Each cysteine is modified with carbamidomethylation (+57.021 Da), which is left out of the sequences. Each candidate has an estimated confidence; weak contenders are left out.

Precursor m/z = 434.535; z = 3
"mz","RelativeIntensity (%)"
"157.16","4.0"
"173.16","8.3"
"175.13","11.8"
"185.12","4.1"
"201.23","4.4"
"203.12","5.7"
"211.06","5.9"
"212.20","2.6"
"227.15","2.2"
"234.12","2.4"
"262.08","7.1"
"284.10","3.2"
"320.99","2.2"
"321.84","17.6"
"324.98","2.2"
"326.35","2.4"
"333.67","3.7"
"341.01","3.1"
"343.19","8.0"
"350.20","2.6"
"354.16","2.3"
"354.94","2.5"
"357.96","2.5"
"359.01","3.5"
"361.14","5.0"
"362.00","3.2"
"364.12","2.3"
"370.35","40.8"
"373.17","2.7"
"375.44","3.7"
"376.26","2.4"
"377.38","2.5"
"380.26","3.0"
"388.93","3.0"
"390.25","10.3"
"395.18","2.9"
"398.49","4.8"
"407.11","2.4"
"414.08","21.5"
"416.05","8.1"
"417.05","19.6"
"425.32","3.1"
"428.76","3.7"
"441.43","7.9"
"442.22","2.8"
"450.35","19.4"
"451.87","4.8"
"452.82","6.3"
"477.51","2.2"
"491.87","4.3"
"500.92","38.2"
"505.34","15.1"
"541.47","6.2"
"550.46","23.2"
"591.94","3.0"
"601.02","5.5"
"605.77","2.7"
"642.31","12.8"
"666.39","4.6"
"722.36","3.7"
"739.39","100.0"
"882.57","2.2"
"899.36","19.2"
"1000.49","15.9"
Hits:
- TTVTCPHDQSR	very high, 99%
Mods: only the fixed ones
Molecular formula: C51H84N18O20S
Monoisotopic mass: 1300.5830 Da
Intensity explained: 63%
Backbone bonds with an ion: 9 of 10
Measured neutral mass: 1300.583 Da
Interpreted peaks: y6 739.39 | y6(2+) 370.35 | y8(2+) 500.92 | y9(2+) 550.46 | y7(2+) 450.35 | y7 899.36 | y5(2+) or b6-H2O(2+) 321.84 | y8 1000.49 | y4 505.34 | y5 642.31 | y1 175.13 | y3 390.25 | y2 262.08 | b2 203.12 | b2-H2O 185.12 | y1-H2O 157.16 | y6-NH3 722.36 | y3-NH3 373.17

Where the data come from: The study cultivates the Antarctic nanohaloarchaeon Candidatus Nanohaloarchaeum antarcticus and shows it depends on the haloarchaeal host Halorubrum lacusprofundi. Proteomics of an enrichment co-culture rich in the nanohaloarchaeon assessed its metabolic pathways and the very large SPEARE protein. Protein from one culture was separated by gel electrophoresis into molecular-weight slices, and each slice was analysed. Sample details: run type: fraction series; organism: Candidatus Nanohaloarchaeum antarcticus with Halorubrum lacusprofundi (enrichment co-culture); material: cells (whole cell protein extract); extract: SDS-PAGE gel slice, in-gel trypsin digest; fraction: gel slice 175-315 kDa. Digested with trypsin. Acquired on Orbitrap Fusion Lumos. Fragment masses are of low resolution, good to about 0.5 m/z.